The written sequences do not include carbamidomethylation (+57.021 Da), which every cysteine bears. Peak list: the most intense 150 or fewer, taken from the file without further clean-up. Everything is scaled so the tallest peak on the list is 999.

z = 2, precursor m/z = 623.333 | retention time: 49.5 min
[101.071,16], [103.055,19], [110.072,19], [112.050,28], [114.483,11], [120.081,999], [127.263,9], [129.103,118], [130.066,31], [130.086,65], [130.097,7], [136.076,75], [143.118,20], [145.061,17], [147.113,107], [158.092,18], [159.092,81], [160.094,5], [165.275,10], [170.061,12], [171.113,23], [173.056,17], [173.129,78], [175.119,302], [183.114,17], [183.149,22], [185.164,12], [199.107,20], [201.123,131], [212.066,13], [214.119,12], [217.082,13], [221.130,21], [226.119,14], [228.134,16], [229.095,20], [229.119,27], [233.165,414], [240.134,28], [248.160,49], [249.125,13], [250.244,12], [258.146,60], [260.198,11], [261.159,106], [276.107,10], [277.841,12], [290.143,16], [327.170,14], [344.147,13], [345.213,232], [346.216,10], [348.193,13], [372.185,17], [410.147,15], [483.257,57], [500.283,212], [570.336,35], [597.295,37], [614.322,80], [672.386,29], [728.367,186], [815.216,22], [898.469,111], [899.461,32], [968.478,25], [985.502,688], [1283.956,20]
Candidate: FLSGLNNPLDR
Estimated confidence: 99%
Modified residues: none
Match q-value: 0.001
Protein: Isoleucine--tRNA ligase (ileS, S5ZYU2)
Position in protein: 727-737
Measured neutral mass: 1244.651 Da
What each peak is:
120.081  Imm-F
143.118  GL-28 internal
145.061  SG internal
158.092  y1-17
171.113  GL internal
173.129  LS-28 internal
175.119  y1
183.114  LS-18 internal
201.123  LS internal
228.134  LN internal
229.119  LD internal
233.165  a2
240.134  LSG-18 internal
258.146  LSG internal
261.159  b2
290.143  y2
348.193  b3
372.185  SGLN internal
483.257  y4-17
500.283  y4
597.295  y5-17
614.322  y5
728.367  y6
898.469  y8
968.478  y9-17
985.502  y9

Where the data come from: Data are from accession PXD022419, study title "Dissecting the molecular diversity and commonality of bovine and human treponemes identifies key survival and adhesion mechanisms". The sample: organism: Treponema pedis; material: cell pellet. Digestion protease: trypsin. Instrument used: Q Exactive.